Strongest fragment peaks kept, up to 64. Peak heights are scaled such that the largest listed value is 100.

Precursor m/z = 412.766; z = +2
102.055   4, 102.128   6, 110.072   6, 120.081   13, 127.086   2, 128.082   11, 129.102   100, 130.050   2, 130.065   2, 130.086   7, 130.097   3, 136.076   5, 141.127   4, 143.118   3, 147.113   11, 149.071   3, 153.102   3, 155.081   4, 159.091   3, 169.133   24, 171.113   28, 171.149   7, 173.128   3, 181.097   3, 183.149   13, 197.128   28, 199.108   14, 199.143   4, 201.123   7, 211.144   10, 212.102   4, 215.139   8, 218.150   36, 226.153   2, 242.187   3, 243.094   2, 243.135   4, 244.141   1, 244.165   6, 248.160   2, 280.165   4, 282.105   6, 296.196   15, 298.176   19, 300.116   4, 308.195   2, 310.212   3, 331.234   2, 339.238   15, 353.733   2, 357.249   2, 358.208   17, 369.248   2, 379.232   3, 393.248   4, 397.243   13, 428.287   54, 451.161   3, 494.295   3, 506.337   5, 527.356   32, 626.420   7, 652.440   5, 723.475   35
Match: TPVVPIKA (almost certain)
Formula: C39H69N9O10
Theoretical neutral mass: 823.5167 Da
Intensity explained: 46%
Observed mass: 823.517 Da
Order taken from the database: K7-A8
Annotation: 171.113 [a2]; 181.097 [b2-H2O]; 199.108 [b2]; 201.123 [y2-NH3]; 218.150 [y2]; 280.165 [b3-H2O]; 296.196 [int. PVV]; 298.176 [b3]; 310.212 [int. VPI]; 331.234 [y3]; 339.238 [int. PIK]; 369.248 [a4]; 379.232 [b4-H2O]; 393.248 [int. PVVP]; 397.243 [b4]; 428.287 [y4]; 494.295 [b5]; 506.337 [int. PVVPI]; 527.356 [y5]; 626.420 [y6]; 723.475 [y7]

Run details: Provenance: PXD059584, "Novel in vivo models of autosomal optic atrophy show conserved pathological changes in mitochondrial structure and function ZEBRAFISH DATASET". This sample is of Danio rerio origin. Sample conditions: material: larval heads. The digest was prepared with trypsin. These spectra were measured on Q Exactive. Fragment peaks have been charge-reduced to 1+ wherever their charge could be determined.